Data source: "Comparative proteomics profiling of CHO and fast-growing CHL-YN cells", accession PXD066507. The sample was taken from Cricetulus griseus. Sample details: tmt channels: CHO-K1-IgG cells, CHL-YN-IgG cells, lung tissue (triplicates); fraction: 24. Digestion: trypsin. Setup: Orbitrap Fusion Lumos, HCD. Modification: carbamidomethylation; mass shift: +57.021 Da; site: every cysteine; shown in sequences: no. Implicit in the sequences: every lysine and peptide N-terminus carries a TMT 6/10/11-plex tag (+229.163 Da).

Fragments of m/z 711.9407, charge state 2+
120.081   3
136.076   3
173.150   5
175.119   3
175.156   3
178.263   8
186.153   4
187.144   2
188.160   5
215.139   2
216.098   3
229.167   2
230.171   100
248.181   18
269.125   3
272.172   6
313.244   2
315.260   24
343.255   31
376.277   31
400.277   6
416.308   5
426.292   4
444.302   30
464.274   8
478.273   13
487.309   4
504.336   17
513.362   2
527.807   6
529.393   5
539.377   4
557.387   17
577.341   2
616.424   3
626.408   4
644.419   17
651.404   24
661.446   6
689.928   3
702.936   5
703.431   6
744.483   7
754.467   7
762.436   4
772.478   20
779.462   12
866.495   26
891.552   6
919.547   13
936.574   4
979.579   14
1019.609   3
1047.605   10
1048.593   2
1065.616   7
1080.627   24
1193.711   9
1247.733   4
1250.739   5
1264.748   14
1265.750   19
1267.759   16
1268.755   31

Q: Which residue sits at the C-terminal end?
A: K (lysine).

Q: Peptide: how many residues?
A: The peptide is 8 residues long.

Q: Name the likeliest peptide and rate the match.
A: LTLSQFQK, firm, 99%

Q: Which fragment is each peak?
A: [(230.171, "tag ion"), (376.277, "y1"), (343.255, "b1"), (444.302, "b2"), (866.495, "y5"), (651.404, "y3"), (1080.627, "y7"), (315.260, "a1"), (772.478, "b5"), (644.419, "b4"), (557.387, "b3"), (504.336, "y2"), (979.579, "y6"), (919.547, "b6"), (779.462, "y4"), (1047.605, "b7"), (754.467, "b5-H2O"), (744.483, "a5"), (891.552, "a6"), (703.431, "prec-NH3²⁺"), (529.393, "a3"), (702.936, "prec-H2O²⁺"), (416.308, "a2"), (539.377, "b3-H2O"), (426.292, "b2-H2O"), (762.436, "y4-NH3"), (626.408, "b4-H2O"), (487.309, "y2-NH3"), (1019.609, "a7"), (120.081, "F immonium"), (616.424, "a4"), (216.098, "internal SQ"), (187.144, "internal TL-CO"), (215.139, "internal TL")]